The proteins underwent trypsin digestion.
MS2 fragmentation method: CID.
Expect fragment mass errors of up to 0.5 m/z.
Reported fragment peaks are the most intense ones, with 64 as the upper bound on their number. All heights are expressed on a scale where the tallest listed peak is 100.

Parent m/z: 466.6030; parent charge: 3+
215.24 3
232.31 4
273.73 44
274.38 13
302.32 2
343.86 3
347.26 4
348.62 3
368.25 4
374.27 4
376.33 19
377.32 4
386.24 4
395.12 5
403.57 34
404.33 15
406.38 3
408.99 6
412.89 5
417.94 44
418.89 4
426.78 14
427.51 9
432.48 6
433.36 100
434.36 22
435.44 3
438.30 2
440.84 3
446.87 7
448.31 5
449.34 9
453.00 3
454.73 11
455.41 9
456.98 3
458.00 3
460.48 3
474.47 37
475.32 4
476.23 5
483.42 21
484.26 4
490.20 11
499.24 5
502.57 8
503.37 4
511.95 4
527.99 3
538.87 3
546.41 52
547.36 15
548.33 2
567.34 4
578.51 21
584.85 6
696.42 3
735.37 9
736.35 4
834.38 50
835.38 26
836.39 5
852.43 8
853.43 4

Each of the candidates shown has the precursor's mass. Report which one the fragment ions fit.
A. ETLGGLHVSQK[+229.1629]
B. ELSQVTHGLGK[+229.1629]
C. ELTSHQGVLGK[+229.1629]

C fits best.

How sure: 0.99
Fragment ions:
mz,ion
215.24,a2
273.73,y3(2+)
376.33,y1
417.94,b8-H2O(2+) or y10-H2O(3+)
426.78,b8(2+)
433.36,y2
434.36,y2 M+1
474.47,b9-H2O(2+)
483.42,b9(2+)
511.95,b10(2+)
527.99,y8(2+)
546.41,y3
547.36,y3 M+1
578.51,y9(2+)
696.42,b6
735.37,b7-H2O
736.35,b7-H2O M+1
852.43,b8
853.43,b8 M+1